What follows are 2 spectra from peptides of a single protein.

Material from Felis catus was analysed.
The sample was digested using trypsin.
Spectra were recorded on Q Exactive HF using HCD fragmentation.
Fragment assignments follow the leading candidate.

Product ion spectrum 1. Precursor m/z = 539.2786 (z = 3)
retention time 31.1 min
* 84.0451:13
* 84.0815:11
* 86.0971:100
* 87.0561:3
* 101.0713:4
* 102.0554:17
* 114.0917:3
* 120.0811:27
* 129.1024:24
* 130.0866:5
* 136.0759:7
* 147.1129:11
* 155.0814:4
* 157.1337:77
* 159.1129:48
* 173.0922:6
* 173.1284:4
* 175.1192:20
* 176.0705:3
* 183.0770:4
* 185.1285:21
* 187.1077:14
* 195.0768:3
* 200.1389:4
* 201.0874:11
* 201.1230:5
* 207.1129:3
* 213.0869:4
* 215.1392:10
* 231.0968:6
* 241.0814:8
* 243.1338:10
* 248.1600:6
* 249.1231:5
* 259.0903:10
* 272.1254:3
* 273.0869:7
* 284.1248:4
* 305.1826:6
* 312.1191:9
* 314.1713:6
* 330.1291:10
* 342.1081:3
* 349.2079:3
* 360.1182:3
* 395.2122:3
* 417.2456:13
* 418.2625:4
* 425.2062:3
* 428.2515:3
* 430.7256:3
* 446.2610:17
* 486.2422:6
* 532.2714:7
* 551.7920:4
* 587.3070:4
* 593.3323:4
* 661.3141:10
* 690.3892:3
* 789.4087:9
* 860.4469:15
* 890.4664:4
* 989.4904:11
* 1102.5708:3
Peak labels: immonium E-H2O (84.0451), immonium K-NH3 (84.0815), immonium L/I (86.0971), immonium E (102.0554), a2+ (157.1337), int EA-CO (173.0922), y1+ (175.1192), int EA-H2O (183.0770), b2+ (185.1285), int AK (200.1389), int EA (201.0874), int LE-CO (215.1392), int EE-CO (231.0968), int EE-H2O (241.0814), int LE (243.1338), int EE (259.0903), int EEA-H2O (312.1191), b3+ (314.1713), int EEA (330.1291), y6++ (395.2122), y3+ (417.2456), b4-H2O+ (425.2062), y7++ (430.7256), y8-H2O++ (486.2422), y4+ (532.2714), y9++ (551.7920), y10++ (587.3070), y5+ (661.3141), y6+ (789.4087), y7+ (860.4469), y8+ (989.4904), y9+ (1102.5708)
Assignment: ALEEALEAKEDLER
Estimated confidence: 99%

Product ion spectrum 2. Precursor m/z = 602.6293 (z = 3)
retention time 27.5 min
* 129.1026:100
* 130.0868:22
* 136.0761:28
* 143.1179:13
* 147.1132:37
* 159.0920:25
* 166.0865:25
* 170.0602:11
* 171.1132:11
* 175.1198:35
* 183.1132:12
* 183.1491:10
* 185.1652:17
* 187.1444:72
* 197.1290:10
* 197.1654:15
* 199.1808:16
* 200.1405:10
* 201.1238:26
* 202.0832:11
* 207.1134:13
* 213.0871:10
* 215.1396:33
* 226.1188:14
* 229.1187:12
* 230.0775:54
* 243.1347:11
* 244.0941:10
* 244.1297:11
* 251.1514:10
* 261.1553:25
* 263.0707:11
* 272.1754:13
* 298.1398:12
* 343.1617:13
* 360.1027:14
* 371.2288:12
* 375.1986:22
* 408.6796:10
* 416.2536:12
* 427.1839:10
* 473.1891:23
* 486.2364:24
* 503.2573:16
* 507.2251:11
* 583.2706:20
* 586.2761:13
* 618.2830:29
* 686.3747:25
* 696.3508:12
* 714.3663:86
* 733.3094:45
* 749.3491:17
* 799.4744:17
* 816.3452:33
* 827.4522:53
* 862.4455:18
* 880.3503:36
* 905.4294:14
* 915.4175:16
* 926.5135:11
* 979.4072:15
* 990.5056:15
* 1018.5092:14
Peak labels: y1-H2O+ (129.1026), y1-NH3+ (130.0868), y1+ (147.1132), y2-NH3+ (244.1297), y2+ (261.1553), int EDD (360.1027), b3+ (371.2288), y3+ (375.1986), int LEDD (473.1891), y4-NH3+ (486.2364), y4+ (503.2573), b5-H2O+ (583.2706), b10-NH3++ (586.2761), y5+ (618.2830), a6+ (686.3747), b6-H2O+ (696.3508), b6+ (714.3663), y6+ (733.3094), y7-CH4SO+ (816.3452), b7+ (827.4522), y7+ (880.3503), y8-CH4SO+ (915.4175), b8+ (926.5135), y8+ (979.4072)
Assignment: KLEDDILVM(ox)DDQNNK
Estimated confidence: 99%

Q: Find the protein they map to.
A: Myosin heavy chain 11 (MYH11, A0ABI7XLU1).